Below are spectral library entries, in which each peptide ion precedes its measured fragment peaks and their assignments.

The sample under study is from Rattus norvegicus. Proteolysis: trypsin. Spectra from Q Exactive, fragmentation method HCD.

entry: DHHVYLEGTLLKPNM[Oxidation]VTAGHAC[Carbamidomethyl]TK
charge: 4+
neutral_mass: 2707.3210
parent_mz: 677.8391
MZ: [147.11, 171.15, 173.13, 175.12, 199.14, 201.13, 209.14, 237.14, 240.14, 243.11, 243.14, 253.09, 256.17, 260.20, 272.16, 276.10, 290.15, 294.18, 300.78, 300.82, 359.14, 372.14, 390.16, 390.21, 401.19, 428.19, 440.29, 448.22, 458.30, 476.25, 479.24, 489.22, 504.28, 514.27, 532.28, 561.30, 616.30, 628.83, 639.31, 651.80, 652.29, 660.37, 668.34, 668.84, 673.32, 744.35, 752.38, 765.37, 845.39, 880.46, 894.41, 926.54, 936.46, 948.46, 964.50, 1010.43, 1027.49, 1034.51, 1046.52, 1091.54, 1096.55, 1099.53, 1155.55, 1302.61]
h: [28, 93, 26, 42, 37, 30, 19, 16, 16, 16, 14, 58, 25, 14, 14, 15, 20, 17, 15, 16, 16, 14, 33, 15, 15, 16, 14, 24, 100, 34, 28, 39, 15, 26, 19, 16, 15, 19, 66, 14, 54, 22, 17, 24, 27, 37, 33, 20, 52, 37, 19, 63, 15, 14, 15, 17, 25, 23, 14, 38, 26, 15, 72, 20]
label: ["y1", null, null, null, null, null, null, null, null, null, null, "b2", null, null, "internal GTL", null, null, null, null, null, "internal PNM[Oxidation]", "b3-H2O", "b3", null, null, null, null, null, null, null, null, "b4", null, null, null, null, "y5", null, null, "y12++", "b5", null, null, null, "y6", "y7", null, "b6", "y8", null, "b7", null, null, null, null, null, null, null, null, null, null, null, null, "y12"]
How sure: probable, 95%

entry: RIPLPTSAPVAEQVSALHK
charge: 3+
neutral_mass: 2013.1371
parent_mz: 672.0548
MZ: [143.12, 147.11, 167.09, 169.10, 169.13, 171.11, 186.09, 197.09, 197.13, 214.12, 240.13, 244.17, 248.16, 268.16, 284.17, 285.16, 325.19, 339.20, 356.23, 358.21, 359.68, 365.22, 374.18, 409.75, 430.72, 480.33, 498.30, 550.22, 555.32, 568.35, 585.27, 589.83, 600.25, 639.38, 640.39, 654.39, 684.38, 698.35, 713.34, 747.45, 765.46, 768.42, 769.43, 797.43, 808.51, 813.42, 836.50, 859.43, 860.43, 869.46, 870.48, 896.49, 911.50, 922.00, 941.44, 960.49, 982.54, 1059.56, 1081.59, 1130.59, 1178.65, 1284.60, 1292.78, 1293.76]
h: [41, 19, 14, 14, 26, 28, 12, 15, 17, 77, 15, 33, 15, 11, 17, 95, 15, 25, 10, 11, 11, 12, 11, 11, 10, 35, 21, 17, 19, 27, 16, 9, 13, 16, 17, 19, 20, 12, 15, 11, 16, 10, 10, 19, 27, 22, 62, 11, 19, 15, 19, 10, 16, 32, 11, 100, 37, 31, 13, 33, 29, 9, 14, 13]
label: [null, "y1", null, null, null, null, null, null, null, null, null, null, null, "internal APV", "y2", null, null, "internal APVA", null, null, null, null, null, "b8-H2O++", null, "b4", null, null, "y5", null, null, "y11++", null, null, null, "y6", null, null, null, "b7-H2O", "b7", null, null, null, "a8", null, "b8", null, null, null, null, null, "y8", null, null, null, "y9", null, "y10", null, "y11", null, null, null]
How sure: confident, 99%

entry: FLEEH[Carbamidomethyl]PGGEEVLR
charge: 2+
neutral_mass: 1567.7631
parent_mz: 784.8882
MZ: [147.11, 155.08, 167.09, 167.11, 175.12, 218.15, 219.15, 233.16, 241.08, 259.09, 261.16, 284.13, 288.20, 297.14, 300.78, 300.82, 324.13, 331.21, 387.27, 390.20, 397.21, 410.22, 422.15, 453.18, 494.27, 495.27, 516.32, 519.24, 525.77, 526.27, 590.29, 623.33, 645.80, 654.81, 678.36, 685.33, 713.32, 750.39, 751.39, 759.40, 775.89, 821.42, 822.42, 848.39, 856.45, 913.47, 934.51, 935.51, 980.51, 1032.51, 1050.54, 1051.52, 1137.57, 1138.59, 1147.53, 1165.54, 1179.58, 1182.51, 1266.61, 1281.57, 1308.60, 1323.60, 1394.63, 1395.65]
h: [7, 5, 30, 3, 17, 2, 4, 14, 3, 5, 12, 5, 3, 3, 4, 3, 8, 3, 2, 5, 3, 3, 10, 3, 2, 3, 4, 2, 4, 4, 3, 3, 3, 4, 5, 24, 26, 7, 7, 7, 3, 7, 10, 3, 100, 4, 3, 4, 4, 3, 16, 8, 13, 4, 8, 3, 4, 2, 6, 4, 6, 3, 4, 5]
label: [null, "internal PG", null, null, "y1", null, null, "a2", "internal EE-H2O", "internal EE", "b2", null, "y2", null, null, null, "internal EH[Carbamidomethyl]", null, "y3", "b3", null, null, null, "internal EEH[Carbamidomethyl]", null, null, "y4", "b4", "y9++", "y9++ isotope", "y10++", null, "y11-H2O++", "y11++", null, "a5", "b5", null, null, "y7", "precursor-H2O++", null, null, null, "y8", null, null, null, null, "y9-H2O", "y9", null, null, null, null, null, "y10", "b10", null, "b11", "y11", null, null, null]
How sure: probable, 90%

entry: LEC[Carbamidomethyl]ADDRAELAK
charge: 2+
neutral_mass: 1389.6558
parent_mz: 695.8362
MZ: [147.11, 175.12, 185.13, 186.12, 192.08, 200.14, 209.10, 214.12, 215.14, 218.15, 239.15, 240.13, 243.13, 244.09, 257.16, 274.19, 308.17, 331.24, 343.16, 357.18, 403.16, 430.29, 444.23, 456.24, 536.22, 567.34, 574.77, 607.26, 639.29, 677.42, 686.32, 686.82, 687.32, 687.42, 722.29, 799.40, 800.41, 802.45, 803.43, 818.31, 835.37, 856.45, 915.44, 917.47, 918.46, 931.38, 934.44, 986.47, 988.50, 1002.42, 1060.43, 1130.52, 1131.49, 1132.52, 1133.54, 1145.52, 1147.55, 1148.54, 1173.51, 1216.55, 1244.56, 1261.59, 1262.57, 1277.58]
h: [88, 29, 9, 27, 12, 15, 28, 17, 100, 64, 13, 15, 84, 14, 13, 9, 12, 27, 11, 54, 20, 12, 13, 19, 9, 10, 29, 33, 15, 11, 11, 12, 13, 14, 41, 10, 14, 30, 11, 16, 74, 11, 13, 23, 13, 15, 74, 18, 37, 14, 74, 12, 20, 14, 53, 10, 22, 82, 43, 18, 55, 20, 19, 14]
label: ["y1", null, "internal LA", null, null, "y2-H2O", null, null, "a2", "y2", null, null, "b2", null, null, null, null, "y3", null, null, "b3", null, null, null, null, null, "y10++", null, "y11++", null, null, "precursor-H2O++", "precursor-NH3++", "y6", null, null, null, "y7", null, null, null, null, null, "y8", null, null, null, null, "y9", null, "b9", "y10-H2O", null, null, null, "a10", null, "y10", "b10", "a11", "b11", null, null, "y11"]
How sure: confident, 99%